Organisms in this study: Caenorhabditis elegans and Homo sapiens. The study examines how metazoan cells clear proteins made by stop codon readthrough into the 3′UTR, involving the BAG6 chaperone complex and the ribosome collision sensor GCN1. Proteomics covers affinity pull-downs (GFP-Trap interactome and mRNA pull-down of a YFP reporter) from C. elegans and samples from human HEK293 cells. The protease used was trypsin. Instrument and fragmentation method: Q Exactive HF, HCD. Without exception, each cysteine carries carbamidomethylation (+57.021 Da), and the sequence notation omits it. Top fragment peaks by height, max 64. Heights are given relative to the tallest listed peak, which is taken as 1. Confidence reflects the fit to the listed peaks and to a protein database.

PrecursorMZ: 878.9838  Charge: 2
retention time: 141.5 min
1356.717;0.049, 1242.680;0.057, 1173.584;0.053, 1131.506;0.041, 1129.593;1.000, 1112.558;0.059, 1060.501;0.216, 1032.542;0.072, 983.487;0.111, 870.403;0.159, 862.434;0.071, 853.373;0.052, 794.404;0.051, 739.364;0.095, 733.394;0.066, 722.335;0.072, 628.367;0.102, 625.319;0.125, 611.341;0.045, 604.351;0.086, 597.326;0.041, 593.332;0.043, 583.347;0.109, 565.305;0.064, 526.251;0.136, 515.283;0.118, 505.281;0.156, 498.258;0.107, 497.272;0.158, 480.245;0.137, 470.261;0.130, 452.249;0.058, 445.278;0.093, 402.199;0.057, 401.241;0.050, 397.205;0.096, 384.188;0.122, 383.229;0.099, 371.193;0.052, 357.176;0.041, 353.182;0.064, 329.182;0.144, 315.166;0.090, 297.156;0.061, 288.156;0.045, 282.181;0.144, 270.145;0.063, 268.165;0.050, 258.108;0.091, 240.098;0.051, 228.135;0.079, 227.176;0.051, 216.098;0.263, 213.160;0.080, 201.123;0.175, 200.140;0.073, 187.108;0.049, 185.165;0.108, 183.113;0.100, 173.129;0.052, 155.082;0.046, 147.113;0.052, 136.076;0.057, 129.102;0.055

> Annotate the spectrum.
147.113 y(1), 505.281 y(4), 604.351 y(5), 733.394 y(6), 862.434 y(7), 1032.542 y(9), 1129.593 y(10), 565.305 y(10) 2+, 1242.680 y(11), 1356.717 y(12), 201.123 b(2), 401.241 b(4), 515.283 b(5), 628.367 b(6), 129.102 y(1)-H2O, 1112.558 y(10)-NH3, 183.113 b(2)-H2O, 282.181 b(3)-H2O, 383.229 b(4)-H2O, 497.272 b(5)-H2O, 498.258 b(5)-NH3, 611.341 b(6)-NH3, 173.129 a(2), 155.082 int(PG), 187.108 int(SV), 200.140 int(NI-CO), 216.098 int(TN), 228.135 int(NI), 268.165 int(IPG), 270.145 int(SVT-H2O), 288.156 int(SVT), 297.156 int(VTN-H2O), 315.166 int(VTN), 329.182 int(TNI), 402.199 int(SVTN), 526.251 int(PGIEE), 625.319 int(PGIEEV)

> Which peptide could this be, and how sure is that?
LSVTNIPGIEEVNMIK (confidence 99%)

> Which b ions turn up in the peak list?
b2, b4, b5 and b6.